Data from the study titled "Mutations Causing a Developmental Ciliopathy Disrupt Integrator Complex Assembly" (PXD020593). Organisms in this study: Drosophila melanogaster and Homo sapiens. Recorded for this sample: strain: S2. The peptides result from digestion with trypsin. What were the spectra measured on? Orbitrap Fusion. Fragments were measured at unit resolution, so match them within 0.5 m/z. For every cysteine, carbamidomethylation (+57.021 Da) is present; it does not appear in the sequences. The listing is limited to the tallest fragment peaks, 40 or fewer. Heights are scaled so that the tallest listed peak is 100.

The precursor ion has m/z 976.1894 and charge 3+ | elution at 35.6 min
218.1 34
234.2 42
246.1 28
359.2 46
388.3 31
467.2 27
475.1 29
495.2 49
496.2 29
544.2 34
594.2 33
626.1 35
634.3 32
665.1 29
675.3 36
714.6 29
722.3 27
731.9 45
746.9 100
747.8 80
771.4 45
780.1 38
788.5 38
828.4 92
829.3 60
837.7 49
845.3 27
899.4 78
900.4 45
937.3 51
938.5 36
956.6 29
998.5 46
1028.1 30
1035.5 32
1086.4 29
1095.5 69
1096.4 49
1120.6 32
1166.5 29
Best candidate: QGSGYNMSPLGVSGVPGLGGLVAGGVAGVAVAK [0.85]
Modifications: none
Calculated mass: 2925.5382 Da
Explained intensity: 41%
Bond coverage: 9 of 32
From protein: Homeotic protein female sterile (fs(1)h, P13709)
Location: 440-472
Organism: Drosophila melanogaster
Measured neutral mass: 2925.546 Da
Stretches of unproven order: Q1-M7, S8-V15, P16-L21, G25-A27, G28-V29, A30-V31, A32-K33
Explained peaks: y2 = 218.1, y4 = 388.3, y6 = 544.2, y9 = 771.4, y10 = 828.4, y11 = 899.4, y12 = 998.5, y18++ = 746.9, y26++ = 1095.5, b5-H2O = 475.1, y26-NH3++ or y26-H2O++ = 1086.4, y10 iso1 = 829.3, y11 iso1 = 900.4